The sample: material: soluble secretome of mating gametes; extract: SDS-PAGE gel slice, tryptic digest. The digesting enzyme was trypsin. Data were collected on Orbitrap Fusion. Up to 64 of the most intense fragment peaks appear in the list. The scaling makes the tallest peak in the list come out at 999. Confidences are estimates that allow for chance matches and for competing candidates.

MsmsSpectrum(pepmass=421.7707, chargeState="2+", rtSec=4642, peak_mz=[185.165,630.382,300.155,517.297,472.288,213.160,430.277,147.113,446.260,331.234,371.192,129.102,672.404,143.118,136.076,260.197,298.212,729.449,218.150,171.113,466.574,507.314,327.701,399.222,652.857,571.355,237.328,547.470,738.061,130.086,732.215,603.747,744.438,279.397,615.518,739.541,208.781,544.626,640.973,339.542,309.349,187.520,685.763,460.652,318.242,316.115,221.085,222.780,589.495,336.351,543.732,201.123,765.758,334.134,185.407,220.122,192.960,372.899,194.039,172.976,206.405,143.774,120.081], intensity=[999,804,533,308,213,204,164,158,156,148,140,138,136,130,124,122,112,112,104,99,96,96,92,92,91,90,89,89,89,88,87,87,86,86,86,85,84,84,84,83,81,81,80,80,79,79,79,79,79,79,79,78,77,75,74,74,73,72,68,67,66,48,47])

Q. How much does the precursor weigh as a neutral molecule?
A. Applying (m/z − 1.00728) × 2 yields 841.527 Da.

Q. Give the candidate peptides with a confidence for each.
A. LVLADLAK (very high)

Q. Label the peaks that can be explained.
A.
ion	m/z
y1-H2O	129.10
y1-NH3	130.09
y1	147.11
a2	185.17
y2-NH3	201.12
b2	213.16
y2	218.15
int. LAD	300.16
y3	331.23
int. ADLA	371.19
int. VLAD	399.22
y4	446.26
y5	517.30
y6	630.38
y7	729.45